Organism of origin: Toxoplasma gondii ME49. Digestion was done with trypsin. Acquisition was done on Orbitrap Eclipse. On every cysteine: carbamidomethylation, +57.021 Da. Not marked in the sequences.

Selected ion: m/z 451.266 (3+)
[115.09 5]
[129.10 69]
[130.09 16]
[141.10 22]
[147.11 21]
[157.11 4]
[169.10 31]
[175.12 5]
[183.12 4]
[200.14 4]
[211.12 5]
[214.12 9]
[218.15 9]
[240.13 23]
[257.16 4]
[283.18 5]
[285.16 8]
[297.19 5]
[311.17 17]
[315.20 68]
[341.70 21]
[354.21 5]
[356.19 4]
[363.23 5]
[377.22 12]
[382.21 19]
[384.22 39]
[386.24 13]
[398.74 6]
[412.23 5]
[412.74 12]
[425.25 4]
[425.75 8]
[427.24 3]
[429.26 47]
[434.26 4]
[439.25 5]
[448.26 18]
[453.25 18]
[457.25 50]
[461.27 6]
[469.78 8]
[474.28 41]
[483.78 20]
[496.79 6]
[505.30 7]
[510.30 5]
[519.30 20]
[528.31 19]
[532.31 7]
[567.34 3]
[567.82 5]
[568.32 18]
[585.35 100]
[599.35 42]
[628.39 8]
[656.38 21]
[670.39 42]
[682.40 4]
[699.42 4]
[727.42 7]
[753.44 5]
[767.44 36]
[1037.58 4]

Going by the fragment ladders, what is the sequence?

Converting the precursor at m/z 451.266 (3+) to neutral mass gives 1350.776 Da.

y ladder, starting at 19.018 for water plus a proton, read from the C-terminus:
y1 147.11: +128.09 = K
y2 218.15: +71.04 = A
y3 315.20: +97.05 = P
y4 386.24: +71.04 = A
y6 528.31: +142.07 = a gap consistent with A + A
y7 599.35: +71.04 = A
y8 670.39: +71.04 = A
y9 767.44: +97.05 = P
From the last y ion to the intact peptide (MH+): 584.34 = a gap, left open

With a proton (1.007) as the starting point, the b ladder from the N-terminus reads:
b 457.25: +456.24 = a gap, left open
b 585.35: +128.10 = K
b 682.40: +97.05 = P
b 753.44: +71.04 = A
b 1037.58: +284.14 = a gap that may be F + H, or Q + R (this step gives no order)
Gap between the last b ion and the whole peptide (MH+, less water): 296.19 = a gap, left open

Together the steps give [456.24 Da]KPAA[142.07 Da]APAK, with each open stretch written as its mass.

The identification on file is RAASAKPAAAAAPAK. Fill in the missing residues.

RAASA weighs 456.244, for the gap of 456.24.
AA weighs 142.074, for the gap of 142.07.
Peptide mass: 1350.773 Da (calculated).

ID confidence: 0.99
Fragment matches: y1-H2O (129.10); y1-NH3 (130.09); int. PA-CO (141.10); y1 (147.11); int. PA (169.10); y2-H2O (200.14); b2-NH3 (211.12); int. AAA (214.12); y2 (218.15); int. PAA (240.13); int. AAAA (285.16); y3-H2O (297.19); int. PAAA (311.17); y3 (315.20); b7²⁺ (341.70); b8²⁺ (377.22); int. PAAAA (382.21); y9²⁺ (384.22); y4 (386.24); b9²⁺ (412.74); a5 (429.26); b5-H2O (439.25); b10²⁺ (448.26); int. PAAAAA (453.25); b5 (457.25); b11²⁺ (483.78); b12-H2O²⁺ (510.30); b12²⁺ (519.30); y6 (528.31); b13²⁺ (567.82); b6-NH3 (568.32); b6 (585.35); y7 (599.35); y8 (670.39); b7 (682.40); b8 (753.44); y9 (767.44); b12 (1037.58)